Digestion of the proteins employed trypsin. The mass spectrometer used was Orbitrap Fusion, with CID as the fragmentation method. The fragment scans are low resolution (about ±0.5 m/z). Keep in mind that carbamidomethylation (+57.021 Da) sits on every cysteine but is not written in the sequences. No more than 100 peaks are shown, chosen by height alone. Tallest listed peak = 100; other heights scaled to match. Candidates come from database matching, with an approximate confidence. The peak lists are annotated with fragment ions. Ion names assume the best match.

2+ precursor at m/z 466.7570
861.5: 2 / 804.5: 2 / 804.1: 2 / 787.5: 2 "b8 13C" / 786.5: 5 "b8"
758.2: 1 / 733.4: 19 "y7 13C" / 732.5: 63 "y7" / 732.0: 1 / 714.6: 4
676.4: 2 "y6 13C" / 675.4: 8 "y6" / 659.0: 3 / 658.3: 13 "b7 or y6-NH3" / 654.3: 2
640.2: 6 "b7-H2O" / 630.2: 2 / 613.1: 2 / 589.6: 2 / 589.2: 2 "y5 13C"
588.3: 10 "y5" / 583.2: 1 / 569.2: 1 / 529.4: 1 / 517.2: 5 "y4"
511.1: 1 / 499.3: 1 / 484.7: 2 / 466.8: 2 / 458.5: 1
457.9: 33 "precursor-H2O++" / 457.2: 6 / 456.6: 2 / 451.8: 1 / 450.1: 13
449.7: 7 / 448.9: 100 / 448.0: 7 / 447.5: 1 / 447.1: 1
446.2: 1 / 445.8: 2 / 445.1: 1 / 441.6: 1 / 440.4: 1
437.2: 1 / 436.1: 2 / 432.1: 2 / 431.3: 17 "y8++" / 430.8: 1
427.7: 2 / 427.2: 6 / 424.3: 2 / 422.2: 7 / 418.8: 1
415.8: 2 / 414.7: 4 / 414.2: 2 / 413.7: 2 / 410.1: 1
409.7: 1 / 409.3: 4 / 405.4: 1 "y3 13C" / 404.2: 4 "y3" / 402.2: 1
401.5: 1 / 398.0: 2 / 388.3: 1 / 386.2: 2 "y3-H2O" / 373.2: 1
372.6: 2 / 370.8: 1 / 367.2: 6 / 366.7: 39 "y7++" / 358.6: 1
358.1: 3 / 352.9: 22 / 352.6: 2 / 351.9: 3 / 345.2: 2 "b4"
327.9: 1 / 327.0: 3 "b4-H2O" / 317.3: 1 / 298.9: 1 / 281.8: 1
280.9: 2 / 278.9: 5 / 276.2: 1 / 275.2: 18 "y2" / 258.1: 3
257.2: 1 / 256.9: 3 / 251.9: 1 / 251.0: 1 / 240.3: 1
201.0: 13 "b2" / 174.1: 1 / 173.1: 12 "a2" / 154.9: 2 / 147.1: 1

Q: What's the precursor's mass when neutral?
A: Result 931.499 Da; calc: (m/z − 1.00728) × 2.

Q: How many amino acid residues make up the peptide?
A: 9 residues long.

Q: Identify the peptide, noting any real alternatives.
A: AEGSALEKK (confidence 99%)

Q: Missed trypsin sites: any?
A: The count is 1, after K8.

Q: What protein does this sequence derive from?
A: Alanine--tRNA ligase (ALATS, P36428), residues 822 to 830 (other genes whose proteins hold it: 4).